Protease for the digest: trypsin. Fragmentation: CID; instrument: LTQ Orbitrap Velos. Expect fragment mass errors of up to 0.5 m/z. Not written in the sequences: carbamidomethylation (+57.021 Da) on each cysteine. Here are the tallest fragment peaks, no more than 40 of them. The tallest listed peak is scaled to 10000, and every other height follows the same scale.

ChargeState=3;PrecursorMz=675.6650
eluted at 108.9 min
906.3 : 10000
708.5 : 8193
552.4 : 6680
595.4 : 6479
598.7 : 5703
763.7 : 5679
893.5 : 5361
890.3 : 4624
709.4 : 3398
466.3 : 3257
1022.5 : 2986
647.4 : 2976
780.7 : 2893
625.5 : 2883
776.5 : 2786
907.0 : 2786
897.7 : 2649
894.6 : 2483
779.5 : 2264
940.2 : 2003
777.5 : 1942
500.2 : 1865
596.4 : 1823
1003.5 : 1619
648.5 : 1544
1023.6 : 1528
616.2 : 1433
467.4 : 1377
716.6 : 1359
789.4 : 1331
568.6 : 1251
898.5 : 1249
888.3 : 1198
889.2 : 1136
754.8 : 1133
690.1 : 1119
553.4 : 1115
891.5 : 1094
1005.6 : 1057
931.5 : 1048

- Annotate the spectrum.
  y4 466.3 | y5 +E 595.4 | y6 +L 708.5 | y7 +A 779.5 | y8 +N 893.5 | y9 +E 1022.5 | y10 2+ +I 568.6 | y11 2+ +N 625.5 | y12 2+ +E 690.1 | y13 2+ +F 763.7 | y16 2+ +PST 906.3 | b5 500.2 | b6 +F 647.4 | b7 +E 776.5 | b9 +NI 1003.5 | b14 2+ 780.7 | b17 2+ +FAT 940.2 | y4 iso1 467.4 | y5 iso1 596.4 | b6 iso1 648.5 | y6 iso1 709.4 | y8 iso1 894.6 | y9 iso1 1023.6

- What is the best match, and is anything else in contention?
  VDPSTFENIENALEFATK, 99%

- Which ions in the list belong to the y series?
  y4, y5, y6, y7, y8, y9, y10, y11, y12, y13 and y16.

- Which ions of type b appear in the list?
  b5, b6, b7, b9, b14 and b17.